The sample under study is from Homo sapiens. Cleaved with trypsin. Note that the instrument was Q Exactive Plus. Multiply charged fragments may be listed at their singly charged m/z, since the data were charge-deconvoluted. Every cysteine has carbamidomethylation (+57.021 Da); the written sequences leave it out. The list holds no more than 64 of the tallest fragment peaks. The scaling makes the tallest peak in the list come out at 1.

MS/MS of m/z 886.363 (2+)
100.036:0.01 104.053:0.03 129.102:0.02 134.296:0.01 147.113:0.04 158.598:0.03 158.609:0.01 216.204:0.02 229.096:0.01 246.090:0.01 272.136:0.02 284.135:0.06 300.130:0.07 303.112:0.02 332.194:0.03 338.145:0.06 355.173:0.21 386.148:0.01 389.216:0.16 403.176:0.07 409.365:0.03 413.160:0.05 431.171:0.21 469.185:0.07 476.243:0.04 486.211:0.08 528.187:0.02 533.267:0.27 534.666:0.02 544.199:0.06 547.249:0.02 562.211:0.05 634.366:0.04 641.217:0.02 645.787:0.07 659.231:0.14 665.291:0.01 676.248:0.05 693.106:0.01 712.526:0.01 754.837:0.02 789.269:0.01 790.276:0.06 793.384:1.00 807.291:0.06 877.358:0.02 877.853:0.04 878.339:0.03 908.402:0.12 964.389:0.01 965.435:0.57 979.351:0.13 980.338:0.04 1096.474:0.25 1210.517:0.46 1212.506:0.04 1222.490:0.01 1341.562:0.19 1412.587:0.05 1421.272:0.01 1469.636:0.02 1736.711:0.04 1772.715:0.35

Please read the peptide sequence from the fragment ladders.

For precursor m/z 886.363 and charge 2+: neutral mass 1770.711 Da.

y series | from C-terminus | start H2O + H+ (19.018):
y1 147.113: +128.095 = K
y3 332.194: +185.081 = a gap, perhaps A + N, or G + Q
y4 389.216: +57.022 = G
y5 476.243: +87.027 = S
y6 533.267: +57.024 = G
y8 793.384: +260.117 = a gap, perhaps L/I + M(+15.99), or P + Y
y9 908.402: +115.018 = D
y10 965.435: +57.033 = G
y11 1096.474: +131.039 = M
y12 1210.517: +114.043 = N
y13 1341.562: +131.045 = M
y14 1412.587: +71.025 = A
Subtracting the last y ion from MH+: 359.13 = an unassigned stretch

b series, read from the N-terminus, starting from a proton (1.007):
b ion 246.090: +245.083 = a gap, perhaps M + N
b ion 303.112: +57.022 = G
b ion 431.171: +128.059 = a gap, perhaps Q, or A + G
b ion 562.211: +131.040 = M
b ion 676.248: +114.037 = N
b ion 807.291: +131.043 = M
b ion 979.351: +172.060 = a gap, perhaps D + G

The complement of y 1412.587 lies 57.03 from b 303.112: G

So far the sequence reads [245.083 Da]GGAMNMGD[260.117 Da]GSG[185.081 Da]K, with masses in place of the unread parts.

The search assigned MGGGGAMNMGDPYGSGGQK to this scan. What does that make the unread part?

MGG weighs 245.083, for the gap of 245.083.
PY weighs 260.116, for the gap of 260.117.
GQ weighs 185.080, for the gap of 185.081.
The whole peptide comes to 1770.712 Da, against 1770.711 measured.

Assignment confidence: confident, 99%
Interpreted peaks: 104.053: immonium M; 129.102: y1-H2O; 147.113: y1; 246.090: b3; 303.112: b4; 332.194: y3; 389.216: y4; 403.176: a6; 413.160: b6-H2O; 431.171: b6; 476.243: y5; 533.267: y6; 544.199: b7-H2O; 562.211: b7; 659.231: b8-NH3; 676.248: b8; 789.269: b9-H2O; 790.276: b9-NH3; 793.384: y8; 807.291: b9; 877.358: precursor-H2O++; 877.853: precursor-NH3++; 908.402: y9; 965.435: y10; 979.351: b11; 1096.474: y11; 1210.517: y12; 1341.562: y13; 1412.587: y14; 1469.636: y15